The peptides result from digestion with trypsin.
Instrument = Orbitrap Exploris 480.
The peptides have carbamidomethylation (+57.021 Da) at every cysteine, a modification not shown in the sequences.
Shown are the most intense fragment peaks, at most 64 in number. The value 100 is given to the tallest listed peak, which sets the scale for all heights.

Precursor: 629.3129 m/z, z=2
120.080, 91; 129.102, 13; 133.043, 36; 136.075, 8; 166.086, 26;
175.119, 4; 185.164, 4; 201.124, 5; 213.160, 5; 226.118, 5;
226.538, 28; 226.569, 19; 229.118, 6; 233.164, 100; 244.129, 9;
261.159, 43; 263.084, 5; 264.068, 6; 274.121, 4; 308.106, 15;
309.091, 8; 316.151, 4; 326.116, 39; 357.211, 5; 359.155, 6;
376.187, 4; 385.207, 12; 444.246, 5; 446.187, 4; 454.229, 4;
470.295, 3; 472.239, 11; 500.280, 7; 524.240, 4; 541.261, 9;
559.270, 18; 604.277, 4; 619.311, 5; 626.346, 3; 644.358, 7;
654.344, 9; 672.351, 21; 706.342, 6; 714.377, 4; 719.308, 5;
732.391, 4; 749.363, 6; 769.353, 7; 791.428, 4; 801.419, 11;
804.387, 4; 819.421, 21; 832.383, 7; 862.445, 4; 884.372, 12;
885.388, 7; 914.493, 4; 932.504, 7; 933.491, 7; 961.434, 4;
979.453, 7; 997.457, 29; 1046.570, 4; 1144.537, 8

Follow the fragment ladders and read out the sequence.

The precursor, m/z 629.3129 with charge state 2+, has neutral mass 1256.611 Da.

y series from the C-terminal end, starting value H2O + H+ (19.018):
y1 166.086: +147.068 = F
y2 326.116: +160.030 = C(+57.02)
y(n) 769.353: +443.237 = an unassigned stretch
y(n) 884.372: +115.019 = D
y(n) 997.457: +113.085 = L/I
y(n) 1144.537: +147.080 = F
The whole peptide (MH+) lies 113.08 above the last y ion, matching L/I

b fragments, read from the N-terminus, starting with one proton (1.007):
b2 261.159: +260.152 = a gap that fits F + L/I (order open)
b(n) 732.391: +471.232 = an unassigned stretch
b(n) 819.421: +87.030 = S
b(n) 932.504: +113.083 = L/I
Subtract the last b ion from the whole peptide (MH+, less water): 307.10 = a gap that fits C(+57.02) + F (order open)

Joining the ladders at b 732.391 and y 769.353: 243.12 = a gap that fits D + K, or G + W, or R + S (order open)

From these steps alone: LFLD[243.12]SLCF. Leu and Ile weigh the same, so both are written L.

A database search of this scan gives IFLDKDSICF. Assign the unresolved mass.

The gap of 243.12 is KD, calculated 243.122.
Total: 1256.611 Da calculated, 1256.611 Da from the precursor.

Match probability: 99%
Peak assignments:
166.086 → y1 +F
326.116 → y2 +C
769.353 → y6
884.372 → y7 +D
997.457 → y8 +L
1144.537 → y9 +F
261.159 → b2 +IF
732.391 → b6
819.421 → b7 +S
932.504 → b8 +I
308.106 → y2-H2O
979.453 → y8-H2O
714.377 → b6-H2O
801.419 → b7-H2O
914.493 → b8-H2O
233.164 → a2
791.428 → a7
201.124 → internal SI
229.118 → internal LD
244.129 → internal DK
274.121 → internal IC
316.151 → internal DSI
357.211 → internal LDK
359.155 → internal DKD
376.187 → internal FLD
444.246 → internal KDSI
446.187 → internal DKDS
472.239 → internal LDKD
120.080 → F immonium
133.043 → C(cam) immonium